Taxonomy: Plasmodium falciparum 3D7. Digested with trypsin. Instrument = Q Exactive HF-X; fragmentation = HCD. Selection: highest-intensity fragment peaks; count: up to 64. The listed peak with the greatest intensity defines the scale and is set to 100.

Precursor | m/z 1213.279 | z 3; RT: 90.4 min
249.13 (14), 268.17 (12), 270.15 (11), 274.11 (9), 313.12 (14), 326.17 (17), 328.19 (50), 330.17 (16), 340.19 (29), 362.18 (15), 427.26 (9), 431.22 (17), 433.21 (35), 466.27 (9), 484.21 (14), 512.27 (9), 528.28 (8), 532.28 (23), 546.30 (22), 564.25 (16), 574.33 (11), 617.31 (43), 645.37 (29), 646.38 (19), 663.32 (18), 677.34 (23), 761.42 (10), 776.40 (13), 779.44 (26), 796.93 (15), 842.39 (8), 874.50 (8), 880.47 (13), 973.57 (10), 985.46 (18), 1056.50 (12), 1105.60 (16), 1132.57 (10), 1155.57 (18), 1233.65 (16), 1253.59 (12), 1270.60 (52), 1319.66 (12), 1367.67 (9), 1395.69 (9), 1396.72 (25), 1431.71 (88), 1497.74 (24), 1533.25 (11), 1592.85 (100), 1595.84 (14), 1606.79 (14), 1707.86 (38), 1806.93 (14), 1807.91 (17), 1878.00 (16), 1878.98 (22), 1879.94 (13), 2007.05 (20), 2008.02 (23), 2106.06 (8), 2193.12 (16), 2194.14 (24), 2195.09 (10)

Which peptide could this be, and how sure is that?
IVDVFAMPQSGNSVSVEAVDPVYQTNMLEELKK (0.99)

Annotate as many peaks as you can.
y13 (1592.85), y26++ (1431.71), b3 (328.19), y14 (1707.86), internal-DVFA (433.21), b6 (645.37), y11 (1396.72), y19 13C (2194.14), y17 (2007.05), y5 (646.38), y10 (1233.65), y16 (1878.00), y9 (1105.60), y19 (2193.12), y13++ (796.93), internal-DVF (362.18), y15 (1806.93), b7 (776.40), b5 (574.33), b4 (427.26), y18 (2106.06)